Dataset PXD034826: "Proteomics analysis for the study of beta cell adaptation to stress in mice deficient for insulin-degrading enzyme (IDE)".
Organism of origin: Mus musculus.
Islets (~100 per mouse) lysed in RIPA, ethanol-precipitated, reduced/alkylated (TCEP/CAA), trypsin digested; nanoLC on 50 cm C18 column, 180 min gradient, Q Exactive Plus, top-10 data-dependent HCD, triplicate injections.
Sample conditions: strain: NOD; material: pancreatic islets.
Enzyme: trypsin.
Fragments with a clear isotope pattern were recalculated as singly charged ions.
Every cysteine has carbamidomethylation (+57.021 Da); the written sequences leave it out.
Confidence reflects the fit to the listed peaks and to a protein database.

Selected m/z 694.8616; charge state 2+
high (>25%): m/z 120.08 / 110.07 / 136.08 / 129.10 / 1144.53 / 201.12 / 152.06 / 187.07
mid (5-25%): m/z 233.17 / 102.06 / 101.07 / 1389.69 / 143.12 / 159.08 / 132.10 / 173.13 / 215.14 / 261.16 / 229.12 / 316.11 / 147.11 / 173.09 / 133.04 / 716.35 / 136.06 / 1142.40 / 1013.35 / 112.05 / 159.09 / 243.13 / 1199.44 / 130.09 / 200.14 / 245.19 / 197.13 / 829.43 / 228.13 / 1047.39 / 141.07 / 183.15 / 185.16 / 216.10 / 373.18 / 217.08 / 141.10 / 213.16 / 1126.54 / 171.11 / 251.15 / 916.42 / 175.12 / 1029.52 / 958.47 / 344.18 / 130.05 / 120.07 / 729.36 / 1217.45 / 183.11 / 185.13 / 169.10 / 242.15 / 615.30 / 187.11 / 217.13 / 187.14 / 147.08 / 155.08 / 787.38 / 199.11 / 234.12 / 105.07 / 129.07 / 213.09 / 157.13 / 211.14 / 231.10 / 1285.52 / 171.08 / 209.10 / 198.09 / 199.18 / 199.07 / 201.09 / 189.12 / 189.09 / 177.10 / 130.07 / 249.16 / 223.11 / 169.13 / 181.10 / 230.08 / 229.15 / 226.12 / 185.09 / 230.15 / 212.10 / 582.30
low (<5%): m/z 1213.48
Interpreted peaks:
- 102.06: imm(E)
- 132.10: y1
- 159.08: a2
- 187.07: b2
- 245.19: y2
- 316.11: b3
- 787.38: b7
- 916.42: b8
- 1029.52: b9
- 1126.54: b10-H2O
- 1144.53: b10
Candidates:
#1 GEEITKEEIDIL [85%]
#2 another sequence or form [15%]
Backbone bonds with an ion: 7 of 11
Source protein: Mitochondrial proton/calcium exchanger protein (Letm1, Q9Z2I0)
Cleavage: one end was not made by the enzyme